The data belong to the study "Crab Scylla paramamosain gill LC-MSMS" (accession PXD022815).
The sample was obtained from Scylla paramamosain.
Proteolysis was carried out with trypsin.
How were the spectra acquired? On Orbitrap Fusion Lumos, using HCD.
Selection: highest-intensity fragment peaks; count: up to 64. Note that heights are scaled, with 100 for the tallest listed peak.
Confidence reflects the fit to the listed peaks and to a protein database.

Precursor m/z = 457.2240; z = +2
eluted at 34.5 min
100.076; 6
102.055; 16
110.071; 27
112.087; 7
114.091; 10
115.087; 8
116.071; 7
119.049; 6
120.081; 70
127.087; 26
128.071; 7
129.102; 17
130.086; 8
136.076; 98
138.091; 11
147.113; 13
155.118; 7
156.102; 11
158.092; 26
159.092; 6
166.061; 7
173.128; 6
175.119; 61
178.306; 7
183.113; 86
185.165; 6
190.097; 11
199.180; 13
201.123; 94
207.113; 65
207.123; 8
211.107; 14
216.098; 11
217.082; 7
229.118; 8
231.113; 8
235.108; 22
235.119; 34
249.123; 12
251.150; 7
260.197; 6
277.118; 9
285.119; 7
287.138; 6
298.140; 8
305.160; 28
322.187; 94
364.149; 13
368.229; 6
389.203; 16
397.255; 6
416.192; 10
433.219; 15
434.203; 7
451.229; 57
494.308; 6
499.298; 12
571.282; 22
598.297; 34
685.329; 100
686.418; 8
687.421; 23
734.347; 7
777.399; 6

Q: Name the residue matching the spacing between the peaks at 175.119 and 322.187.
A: The spacing comes out at 147.068. That corresponds to phenylalanine (F), residue mass 147.068.

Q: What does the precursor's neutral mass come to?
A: First m/z − 1.00728, then × 2: 912.433 Da.

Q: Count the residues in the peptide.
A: The peptide has 7 residues.

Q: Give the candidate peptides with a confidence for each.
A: EVSFEFR [0.99]

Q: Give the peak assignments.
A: 102.055 [a1] | 112.087 [immonium R-NH3] | 120.081 [immonium F] | 158.092 [y1-NH3] | 175.119 [y1] | 201.123 [a2] | 207.113 [int SF-CO] | 211.107 [b2-H2O] | 229.118 [b2] | 235.108 [int SF] | 249.123 [int FE-CO] | 277.118 [int FE] | 298.140 [b3-H2O] | 305.160 [y2-NH3] | 322.187 [y2] | 364.149 [int SFE] | 433.219 [y3-H2O] | 434.203 [y3-NH3] | 451.229 [y3] | 598.297 [y4] | 685.329 [y5]

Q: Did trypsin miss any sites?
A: No.

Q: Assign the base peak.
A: Assignment for m/z 685.329: y5, i.e. the last 5 residues (SFEFR), charge 1+.